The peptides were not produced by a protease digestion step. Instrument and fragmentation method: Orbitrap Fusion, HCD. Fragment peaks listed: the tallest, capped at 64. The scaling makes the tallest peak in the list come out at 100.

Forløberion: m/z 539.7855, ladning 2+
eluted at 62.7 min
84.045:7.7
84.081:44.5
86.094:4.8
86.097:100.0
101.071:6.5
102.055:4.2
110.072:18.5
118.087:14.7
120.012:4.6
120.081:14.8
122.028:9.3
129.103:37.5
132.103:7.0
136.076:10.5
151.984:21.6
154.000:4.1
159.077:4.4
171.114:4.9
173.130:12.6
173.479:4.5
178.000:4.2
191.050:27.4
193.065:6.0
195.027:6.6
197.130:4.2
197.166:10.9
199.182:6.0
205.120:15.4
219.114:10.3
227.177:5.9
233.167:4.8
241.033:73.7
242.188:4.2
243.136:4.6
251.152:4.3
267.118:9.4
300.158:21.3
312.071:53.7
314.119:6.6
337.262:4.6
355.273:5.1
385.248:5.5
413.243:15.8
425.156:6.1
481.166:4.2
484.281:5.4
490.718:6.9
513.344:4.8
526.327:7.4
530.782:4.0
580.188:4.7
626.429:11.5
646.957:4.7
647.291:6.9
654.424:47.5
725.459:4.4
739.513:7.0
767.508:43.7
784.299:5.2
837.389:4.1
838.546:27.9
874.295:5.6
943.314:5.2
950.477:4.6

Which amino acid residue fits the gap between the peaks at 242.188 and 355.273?
The observed gap, 113.085, agrees with the residue mass of leucine or isoleucine (L/I), 113.084.

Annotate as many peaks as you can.
immonium E-H2O = 84.045, immonium K-NH3 = 84.081, immonium L/I = 86.097, immonium E = 102.055, y2 = 193.065, b2 = 242.188, int(LGE) = 300.158, b3-H2O = 337.262, b3 = 355.273, int(ILGE) = 413.243, y4 = 425.156, precursor-H2O 2+ = 530.782, a6 = 626.429, b6 = 654.424, y8 = 837.389, y9 = 950.477

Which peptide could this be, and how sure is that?
KLILGEMTCA
Confidence in the match: firm, 98%

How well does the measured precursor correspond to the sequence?
The expected m/z is 539.7854, making the error +0.2 ppm.